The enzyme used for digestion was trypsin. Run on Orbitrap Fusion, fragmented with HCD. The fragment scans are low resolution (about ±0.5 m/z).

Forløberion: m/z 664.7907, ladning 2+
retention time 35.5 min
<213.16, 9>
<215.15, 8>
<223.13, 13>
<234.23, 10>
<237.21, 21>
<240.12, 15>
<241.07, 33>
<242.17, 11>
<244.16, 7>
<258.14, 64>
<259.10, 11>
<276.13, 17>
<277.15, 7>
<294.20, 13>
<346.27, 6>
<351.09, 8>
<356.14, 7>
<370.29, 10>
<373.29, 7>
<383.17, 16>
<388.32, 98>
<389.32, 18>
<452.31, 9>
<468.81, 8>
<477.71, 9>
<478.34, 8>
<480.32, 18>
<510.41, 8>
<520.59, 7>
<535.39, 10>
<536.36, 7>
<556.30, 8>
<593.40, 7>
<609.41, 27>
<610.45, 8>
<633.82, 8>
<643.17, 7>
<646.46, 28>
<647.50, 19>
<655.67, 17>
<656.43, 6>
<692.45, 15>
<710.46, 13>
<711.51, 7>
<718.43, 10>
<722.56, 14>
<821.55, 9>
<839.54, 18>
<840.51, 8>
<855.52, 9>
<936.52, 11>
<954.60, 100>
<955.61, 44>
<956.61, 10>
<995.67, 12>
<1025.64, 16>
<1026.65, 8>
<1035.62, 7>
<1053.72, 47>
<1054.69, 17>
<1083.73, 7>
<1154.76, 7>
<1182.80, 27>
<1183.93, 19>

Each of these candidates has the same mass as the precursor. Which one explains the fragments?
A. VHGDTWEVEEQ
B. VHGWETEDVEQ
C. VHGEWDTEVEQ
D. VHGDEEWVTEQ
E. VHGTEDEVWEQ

Option: B; peptide: VHGWETEDVEQ.

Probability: 0.99
Assigned peaks: b2 = 237.21; y2 or b3-18 = 276.13; b3 = 294.20; a4 = 452.31; b4 = 480.32; b5 = 609.41; b5+i = 610.45; b6-18 = 692.45; b6 = 710.46; b6+i = 711.51; b7-18 = 821.55; b7 = 839.54; b7+i = 840.51; b8-18 = 936.52; b8 = 954.60; b8+i = 955.61; a9 = 1025.64; b9 = 1053.72; b9+i = 1054.69